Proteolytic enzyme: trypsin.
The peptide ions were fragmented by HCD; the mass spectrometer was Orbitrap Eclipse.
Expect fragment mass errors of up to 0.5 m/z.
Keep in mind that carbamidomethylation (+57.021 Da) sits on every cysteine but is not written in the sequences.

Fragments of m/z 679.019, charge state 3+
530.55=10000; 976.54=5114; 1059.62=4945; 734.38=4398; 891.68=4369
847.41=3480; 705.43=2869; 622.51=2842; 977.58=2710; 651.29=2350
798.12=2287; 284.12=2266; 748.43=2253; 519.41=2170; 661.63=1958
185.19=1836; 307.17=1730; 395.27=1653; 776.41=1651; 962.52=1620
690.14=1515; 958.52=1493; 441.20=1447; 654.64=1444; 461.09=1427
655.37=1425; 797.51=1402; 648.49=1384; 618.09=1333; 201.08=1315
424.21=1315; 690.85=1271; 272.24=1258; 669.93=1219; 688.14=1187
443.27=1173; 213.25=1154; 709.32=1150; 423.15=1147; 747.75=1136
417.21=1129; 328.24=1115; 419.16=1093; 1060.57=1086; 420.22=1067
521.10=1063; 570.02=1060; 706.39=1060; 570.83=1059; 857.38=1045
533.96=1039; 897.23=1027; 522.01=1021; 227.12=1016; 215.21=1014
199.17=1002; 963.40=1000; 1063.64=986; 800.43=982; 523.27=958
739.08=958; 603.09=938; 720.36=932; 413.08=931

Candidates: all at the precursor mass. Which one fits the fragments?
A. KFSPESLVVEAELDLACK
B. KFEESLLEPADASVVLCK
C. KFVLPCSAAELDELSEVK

Answer: B
Matches among the b and y ions: 2 for A, 17 for B and 1 for C.

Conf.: secure
Fragment annotation: 307.17 -> y2+; 420.22 -> y3+; 424.21 -> b7++; 519.41 -> y4+; 530.55 -> y10++; 651.29 -> y12++; 705.43 -> y6+; 706.39 -> y6+ M+1; 709.32 -> b13++; 734.38 -> b6+; 776.41 -> y7+; 847.41 -> b7+; 891.68 -> y8+; 958.52 -> b8-H2O+; 962.52 -> y9+; 963.40 -> y9+ M+1; 976.54 -> b8+; 977.58 -> b8+ M+1; 1059.62 -> y10+; 1060.57 -> y10+ M+1